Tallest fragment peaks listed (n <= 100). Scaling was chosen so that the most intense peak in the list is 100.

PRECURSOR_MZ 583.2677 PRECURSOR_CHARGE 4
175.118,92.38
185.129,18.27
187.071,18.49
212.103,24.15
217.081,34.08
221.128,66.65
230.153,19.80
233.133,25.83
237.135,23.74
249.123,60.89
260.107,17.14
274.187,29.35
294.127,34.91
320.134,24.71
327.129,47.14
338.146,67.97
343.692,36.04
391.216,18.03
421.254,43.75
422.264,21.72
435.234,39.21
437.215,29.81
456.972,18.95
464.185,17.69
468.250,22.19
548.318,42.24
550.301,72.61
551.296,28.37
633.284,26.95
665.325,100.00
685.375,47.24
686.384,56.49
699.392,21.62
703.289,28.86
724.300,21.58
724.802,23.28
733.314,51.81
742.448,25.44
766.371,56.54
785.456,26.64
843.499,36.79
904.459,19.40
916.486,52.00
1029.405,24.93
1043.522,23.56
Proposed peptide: EAHVYC(+57.02)EIHPNDVTDEFVR - high
Elemental formula: C101H148N28O34S
Calculated monoisotopic mass: 2329.0433 Da
Precursor error: -0.7 ppm
Protein: GMP synthase [glutamine-hydrolyzing] (guaA, Q1LND0)
Protein positions: 24-42
Protein's organism: Cupriavidus metallidurans
Order taken from the database: E1-H3, Y5-D12
Peak assignments: {"y1 +R": 175.12, "y2 +V": 274.19, "y3 +F": 421.25, "y4 +E": 550.30, "y5 +D": 665.33, "y6 +T": 766.37, "b3 +EAH": 338.15, "b4 +V": 437.22, "b12^2": 733.31, "b3-H2O": 320.13, "b12-H2O^2": 724.30, "b12-NH3^2": 724.80, "PND internal": 327.13, "HPND internal": 464.19}

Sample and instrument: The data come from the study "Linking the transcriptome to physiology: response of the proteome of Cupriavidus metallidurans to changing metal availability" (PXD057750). Species: Cupriavidus metallidurans CH34. Recorded for this sample: medium: Tris-buffered mineral salt medium with sodium gluconate. Digest: trypsin. For these measurements the instrument was Orbitrap Exploris 480 and fragmentation was done by HCD.